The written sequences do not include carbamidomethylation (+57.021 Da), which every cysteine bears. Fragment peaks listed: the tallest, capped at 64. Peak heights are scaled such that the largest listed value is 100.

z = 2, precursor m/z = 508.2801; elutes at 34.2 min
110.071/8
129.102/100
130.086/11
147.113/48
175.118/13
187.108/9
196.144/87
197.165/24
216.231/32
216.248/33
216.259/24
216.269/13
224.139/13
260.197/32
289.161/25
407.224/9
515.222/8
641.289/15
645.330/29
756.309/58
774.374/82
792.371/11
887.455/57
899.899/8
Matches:
1. KIEINENR [0.99]
Mods: none | Theoretical neutral mass: 1014.5458 Da | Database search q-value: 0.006 | Protein: Glutamyl-tRNA(Gln) amidotransferase subunit A (gatA, B9L901) | Measured neutral mass: 1014.546 Da | Stretches of unproven order: I4-E6
Assignments:
- y1+, 175.118
- y2+, 289.161
- y5+, 645.330
- y6+, 774.374
- y7+, 887.455
- y4-NH3+, 515.222

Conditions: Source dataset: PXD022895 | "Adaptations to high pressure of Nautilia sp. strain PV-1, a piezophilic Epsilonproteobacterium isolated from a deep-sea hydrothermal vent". Organism: Nautilia sp. PV-1. The sample: strain: PV-1; material: cells; genome: NZ_CP026530. The proteins underwent trypsin digestion. For these measurements the instrument was Q Exactive HF.